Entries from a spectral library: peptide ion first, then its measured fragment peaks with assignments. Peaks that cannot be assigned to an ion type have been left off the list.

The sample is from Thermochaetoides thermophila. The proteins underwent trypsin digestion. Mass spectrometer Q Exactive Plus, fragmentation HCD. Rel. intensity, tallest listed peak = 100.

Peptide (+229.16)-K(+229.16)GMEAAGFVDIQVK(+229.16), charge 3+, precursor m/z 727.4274
120.080 9 imm(F)
230.170 24 intact tag
376.275 42 y1
388.248 4 b3++
452.769 19 b4++
475.343 33 y2
488.288 18 b5++
523.806 20 b6++
552.317 49 b7++
586.375 9 y3-NH3
603.402 37 y3
625.851 47 b8++
675.384 24 b9++
716.486 28 y4
721.425 7 precursor-H2O+++
723.898 4 b10-H2O++
732.898 100 b10++
831.513 42 y5
853.471 12 b12++
904.534 4 b4
930.581 15 y6
975.568 6 b5
1046.605 6 b6
1103.624 10 b7
1134.673 8 y8
1222.708 4 a8
1250.699 7 b8
1464.786 5 b10
Match confidence: very strong, 99%

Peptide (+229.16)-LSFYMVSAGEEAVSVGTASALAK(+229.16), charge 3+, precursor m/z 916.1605
187.071 15 internal GE
230.170 12 intact tag
259.092 8 internal EE
316.113 14 internal GEE
343.253 6 b1
345.139 10 internal SAGE
376.274 54 y1
387.150 11 internal AGEE
447.311 61 y2
560.396 49 y3
577.353 9 b3
631.433 32 y4
718.465 66 y5
740.417 32 b4
789.502 27 y6
871.457 61 b5
890.549 25 y7
929.560 13 y8-H2O
947.570 88 y8
970.525 100 b6
1039.545 11 b7-H2O
1046.638 13 y9
1057.556 40 b7
1110.582 16 b8-H2O
1115.658 9 y10-H2O
1128.594 30 b8
1133.670 35 y10
1185.614 18 b9
1232.741 6 y11
1314.658 17 b10
1443.696 12 b11
1514.734 15 b12
1613.808 7 b13
Match confidence: very strong, 99%

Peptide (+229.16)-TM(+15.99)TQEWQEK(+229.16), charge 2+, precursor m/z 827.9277
230.170 7 intact tag
303.222 3 a1
331.217 3 b1
376.275 5 y1
505.317 3 y2
633.375 3 y3
643.360 1 b4-CH4SO
772.403 3 b5-CH4SO
795.929 100 precursor-CH4SO++
818.922 3 precursor-H2O++
819.459 5 y4
836.401 2 b5
948.497 3 y5
958.480 2 b6-CH4SO
1076.556 3 y6
1086.538 2 b7-CH4SO
1177.608 2 y7
1215.581 2 b8-CH4SO
1260.642 3 y8-CH4SO
Match confidence: very strong, 99%